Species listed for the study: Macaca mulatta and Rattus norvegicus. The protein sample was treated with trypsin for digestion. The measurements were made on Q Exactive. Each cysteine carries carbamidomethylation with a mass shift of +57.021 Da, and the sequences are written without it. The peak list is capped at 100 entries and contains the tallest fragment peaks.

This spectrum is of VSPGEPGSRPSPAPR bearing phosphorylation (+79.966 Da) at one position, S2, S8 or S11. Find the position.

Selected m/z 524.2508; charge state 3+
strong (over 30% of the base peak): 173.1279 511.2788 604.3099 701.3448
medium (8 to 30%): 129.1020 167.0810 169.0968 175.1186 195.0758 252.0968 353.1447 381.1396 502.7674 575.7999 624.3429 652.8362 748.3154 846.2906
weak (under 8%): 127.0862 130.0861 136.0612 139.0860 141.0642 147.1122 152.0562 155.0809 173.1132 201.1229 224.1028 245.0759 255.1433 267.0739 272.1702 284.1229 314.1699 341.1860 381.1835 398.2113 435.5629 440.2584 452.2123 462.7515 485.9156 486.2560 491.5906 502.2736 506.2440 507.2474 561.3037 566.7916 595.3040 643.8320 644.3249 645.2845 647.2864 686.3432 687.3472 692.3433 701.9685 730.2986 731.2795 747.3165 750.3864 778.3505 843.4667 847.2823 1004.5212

Take y10²⁺ at 511.2788, y12²⁺ at 604.3099 and y13²⁺ at 652.8362: this evidence fits S2 and not S8. Judged by y10²⁺ at 511.2788, y12²⁺ at 604.3099 and y13²⁺ at 652.8362, the fit is to S2 and not to S11. Site: S2. Peptide: VS[+79.9663]PGEPGSRPSPAPR.

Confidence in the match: 99%
Peak labels:
ion	m/z
int PG-CO	127.09
int PG	155.08
b2-H3PO4	169.10
y1	175.12
y2-NH3	255.14
b2	267.07
y2	272.17
int PGE	284.12
int PGSR	398.21
y13³⁺	435.56
y4	440.26
b5-H3PO4	452.21
y9²⁺	462.75
parent-H3PO4³⁺	491.59
y10-H2O²⁺	502.27
y10-NH3²⁺	502.77
y10²⁺	511.28
y11-H2O²⁺	566.79
y11²⁺	575.80
y12-H2O²⁺	595.30
y12²⁺	604.31
y6	624.34
y13-H2O²⁺	643.83
y13-NH3²⁺	644.32
y13²⁺	652.84
y14-H3PO4²⁺	687.35
y10-NH3	1004.52